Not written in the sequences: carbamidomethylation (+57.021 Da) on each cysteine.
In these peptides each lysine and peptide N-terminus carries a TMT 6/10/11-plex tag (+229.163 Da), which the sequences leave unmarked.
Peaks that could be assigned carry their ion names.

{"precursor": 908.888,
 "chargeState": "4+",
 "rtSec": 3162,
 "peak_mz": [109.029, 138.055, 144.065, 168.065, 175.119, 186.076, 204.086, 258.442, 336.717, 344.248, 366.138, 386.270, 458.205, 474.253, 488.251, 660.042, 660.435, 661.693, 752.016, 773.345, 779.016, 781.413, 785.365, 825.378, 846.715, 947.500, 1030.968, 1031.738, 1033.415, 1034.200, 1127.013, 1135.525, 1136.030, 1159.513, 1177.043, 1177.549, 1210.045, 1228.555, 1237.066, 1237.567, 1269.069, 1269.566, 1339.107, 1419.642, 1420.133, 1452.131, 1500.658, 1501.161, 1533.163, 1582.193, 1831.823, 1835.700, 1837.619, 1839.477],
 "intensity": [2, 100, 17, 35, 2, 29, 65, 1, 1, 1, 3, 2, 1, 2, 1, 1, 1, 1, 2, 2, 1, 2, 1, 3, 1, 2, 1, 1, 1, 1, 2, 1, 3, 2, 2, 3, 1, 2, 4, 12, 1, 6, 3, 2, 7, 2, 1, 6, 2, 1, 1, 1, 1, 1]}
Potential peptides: no confident match

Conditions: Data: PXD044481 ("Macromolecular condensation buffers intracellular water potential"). Derived from Mus musculus. The sample: material: primary lung fibroblasts; tmt channels: control, hypoosmotic, hyperosmotic, low temperature, high temperature (duplicates) mixed in one run. The peptides come from proteins digested with trypsin. Instrument used: Q Exactive. Fragmentation used: HCD.